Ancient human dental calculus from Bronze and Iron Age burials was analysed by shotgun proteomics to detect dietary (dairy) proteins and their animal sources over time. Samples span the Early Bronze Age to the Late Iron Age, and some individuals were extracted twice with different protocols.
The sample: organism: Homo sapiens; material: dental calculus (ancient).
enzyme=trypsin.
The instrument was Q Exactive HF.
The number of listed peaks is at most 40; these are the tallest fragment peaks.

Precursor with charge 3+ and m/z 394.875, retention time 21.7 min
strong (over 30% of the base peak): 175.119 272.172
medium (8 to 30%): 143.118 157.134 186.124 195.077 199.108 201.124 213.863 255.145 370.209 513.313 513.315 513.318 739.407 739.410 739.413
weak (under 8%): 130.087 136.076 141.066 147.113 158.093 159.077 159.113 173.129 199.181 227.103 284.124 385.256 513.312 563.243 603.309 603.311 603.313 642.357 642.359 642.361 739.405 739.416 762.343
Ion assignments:
y1-NH3+ 158.093
y1+ 175.119
int GK 186.124
int PE-CO 199.108
int PE 227.103
y2-NH3+ 255.145
y2+ 272.172
int PEG 284.124
y7++ 370.209
y3+ 385.256
y5+ 513.315
y6+ 642.357
y7+ 739.410
Interpretation: EEGKPEGAIPR 0.99
Modified residues: none
Molecular formula: C50H83N15O18
Calculated mass: 1181.6041 Da
Share of listed intensity explained: 61%
Backbone bonds with an ion: 6 of 10
Neutral mass: 1181.603 Da
Residues the ladder does not order: E1-K4, G7-A8